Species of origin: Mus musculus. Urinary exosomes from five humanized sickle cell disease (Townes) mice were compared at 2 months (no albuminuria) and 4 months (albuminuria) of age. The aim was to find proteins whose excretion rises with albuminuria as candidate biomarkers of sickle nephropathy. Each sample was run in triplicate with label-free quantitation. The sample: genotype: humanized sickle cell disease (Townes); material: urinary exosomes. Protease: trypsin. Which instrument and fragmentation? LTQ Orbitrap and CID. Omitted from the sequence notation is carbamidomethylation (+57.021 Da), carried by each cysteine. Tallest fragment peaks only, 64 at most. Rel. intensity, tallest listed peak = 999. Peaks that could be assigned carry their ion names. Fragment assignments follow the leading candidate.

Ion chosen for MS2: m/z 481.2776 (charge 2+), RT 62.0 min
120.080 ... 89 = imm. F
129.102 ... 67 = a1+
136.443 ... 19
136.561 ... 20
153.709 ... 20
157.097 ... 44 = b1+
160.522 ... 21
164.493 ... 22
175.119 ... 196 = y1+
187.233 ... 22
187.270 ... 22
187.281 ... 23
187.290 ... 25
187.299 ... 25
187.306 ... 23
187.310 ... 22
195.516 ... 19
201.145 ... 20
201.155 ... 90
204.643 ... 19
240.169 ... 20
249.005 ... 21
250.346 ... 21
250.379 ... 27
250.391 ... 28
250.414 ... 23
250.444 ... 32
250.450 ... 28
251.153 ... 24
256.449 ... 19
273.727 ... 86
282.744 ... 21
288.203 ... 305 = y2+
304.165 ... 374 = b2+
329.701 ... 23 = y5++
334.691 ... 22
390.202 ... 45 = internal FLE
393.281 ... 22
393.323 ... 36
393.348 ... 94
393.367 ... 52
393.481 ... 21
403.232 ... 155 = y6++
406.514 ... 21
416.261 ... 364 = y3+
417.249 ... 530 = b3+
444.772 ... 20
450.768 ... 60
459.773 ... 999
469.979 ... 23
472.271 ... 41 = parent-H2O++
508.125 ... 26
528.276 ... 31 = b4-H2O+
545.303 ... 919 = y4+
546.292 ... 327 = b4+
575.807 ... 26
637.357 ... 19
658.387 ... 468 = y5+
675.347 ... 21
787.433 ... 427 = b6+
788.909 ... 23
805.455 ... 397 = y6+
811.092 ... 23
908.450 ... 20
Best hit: (carb)-LFLEQIR
Assignment confidence: 0.90
Modified residues: carbamylation on the N-terminus | Molecular formula: C44H72N12O12 | Precursor error: +1.4 ppm | Share of listed intensity explained: 68% | Bonds covered: 6 of 6 | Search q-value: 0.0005